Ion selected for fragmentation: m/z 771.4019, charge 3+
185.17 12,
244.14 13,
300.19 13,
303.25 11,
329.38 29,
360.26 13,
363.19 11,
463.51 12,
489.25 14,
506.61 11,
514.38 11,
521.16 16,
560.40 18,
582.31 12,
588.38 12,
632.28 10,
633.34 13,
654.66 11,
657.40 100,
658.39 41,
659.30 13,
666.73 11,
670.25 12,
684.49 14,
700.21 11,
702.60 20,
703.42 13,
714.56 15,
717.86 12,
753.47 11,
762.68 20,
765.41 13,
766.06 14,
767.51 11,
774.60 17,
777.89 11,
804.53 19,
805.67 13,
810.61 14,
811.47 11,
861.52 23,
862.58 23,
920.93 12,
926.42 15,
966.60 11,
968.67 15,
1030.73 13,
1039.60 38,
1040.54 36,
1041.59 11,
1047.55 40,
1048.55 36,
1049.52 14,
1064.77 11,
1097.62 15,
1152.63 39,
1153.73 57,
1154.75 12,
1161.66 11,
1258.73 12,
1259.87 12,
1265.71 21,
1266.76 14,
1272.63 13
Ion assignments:
y3 +GVK	303.25
y4 +G	360.26
y5 +E	489.25
y7 +PA	657.40
y7(2+)	329.38
y8 +F	804.53
y9 +G	861.52
y11 +GE	1047.55
y20(2+)	1064.77
b2 +AL	185.17
b3 +D	300.19
b8	926.42
b9 +L	1039.60
b10 +L	1152.63
b11 +L	1265.71
b11(2+)	633.34
y6 or b5	560.40
precursor-18(3+)	765.41
y7 isotope	658.39
b11 isotope	1266.76
Candidate: ALDFLNHDLLLGEGFPAEGGVK
Match probability: 0.99
Other candidates: nothing close
Calculated monoisotopic mass: 2311.1848 Da | Explained intensity: 43% | Source protein: Uncharacterized protein (Ccel_0895, B8I8N4) | Location: 111-132 | Protein's organism: Ruminiclostridium cellulolyticum | Order taken from the database: A1-L2, F4-D8, G12-E13, P16-A17, G20-K22

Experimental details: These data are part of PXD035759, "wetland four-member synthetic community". The sample: organism: Ruminiclostridium cellulolyticum + Desulfovibrio vulgaris + Methanospirillum hungatei + Methanosaeta concilii; strain: H10 + Hildenborough + JF-1 + GP6; material: cells (quad-culture cell pellet); medium: modified VM medium with 10 g/L cellulose. Digestion protease: trypsin. Spectra from LTQ Orbitrap Elite, fragmentation method HCD. Low-resolution MS/MS; allow 0.5 m/z on fragment masses.